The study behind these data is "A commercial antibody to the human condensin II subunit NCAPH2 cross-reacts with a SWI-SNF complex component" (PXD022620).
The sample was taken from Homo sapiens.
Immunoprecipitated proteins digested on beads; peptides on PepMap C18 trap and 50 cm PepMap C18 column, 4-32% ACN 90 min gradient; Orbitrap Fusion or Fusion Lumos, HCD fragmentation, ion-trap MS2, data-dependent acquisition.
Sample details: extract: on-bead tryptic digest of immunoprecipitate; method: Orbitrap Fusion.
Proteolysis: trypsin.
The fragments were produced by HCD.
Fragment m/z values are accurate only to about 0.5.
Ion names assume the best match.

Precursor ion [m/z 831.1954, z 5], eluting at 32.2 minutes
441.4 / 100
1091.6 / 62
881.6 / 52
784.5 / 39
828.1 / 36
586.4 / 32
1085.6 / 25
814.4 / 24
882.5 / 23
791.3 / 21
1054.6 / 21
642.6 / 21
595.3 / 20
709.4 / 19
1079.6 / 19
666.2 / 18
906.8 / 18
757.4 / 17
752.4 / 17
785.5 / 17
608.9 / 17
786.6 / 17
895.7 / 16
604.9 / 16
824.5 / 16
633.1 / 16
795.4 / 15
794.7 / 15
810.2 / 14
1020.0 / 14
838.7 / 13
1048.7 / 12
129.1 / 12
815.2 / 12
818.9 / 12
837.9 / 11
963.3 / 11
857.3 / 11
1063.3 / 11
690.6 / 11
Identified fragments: 586.4 [y5]; 784.5 [y7]; 881.6 [y8]; 441.4 [y8 2+]; 608.9 [b10 2+]; 690.6 [b11 2+]; 794.7 [b13 2+]; 837.9 [b14 2+]; 906.8 [b15 2+]; 963.3 [b16 2+]; 1063.3 [b18 2+]; 709.4 [b18 3+]; 752.4 [b19 3+]; 795.4 [b20 3+]; 814.4 [b21 3+]; 1048.7 [b27 3+]; 1091.6 [b28 3+]; 857.3 [b22 3+ or y15 2+]; 895.7 [b23 3+ or y24-H2O 3+]; 785.5 [y7 M+1]; 882.5 [y8 M+1]
Proposed peptide: YKNRPGLSYHYAHSHLAEEEGEDKEDSQPPTPVSQR (confidence 0.90)
Modifications: none
Formula: C179H267N53O62
Explained intensity: 61%
From protein: Zinc finger protein ubi-d4 (DPF2, Q92785)
Species: Homo sapiens
Order not fixed by the main ion series: Y1-H10, A12-H13, A17-E18, E22-S27, P30-T31, P32-R36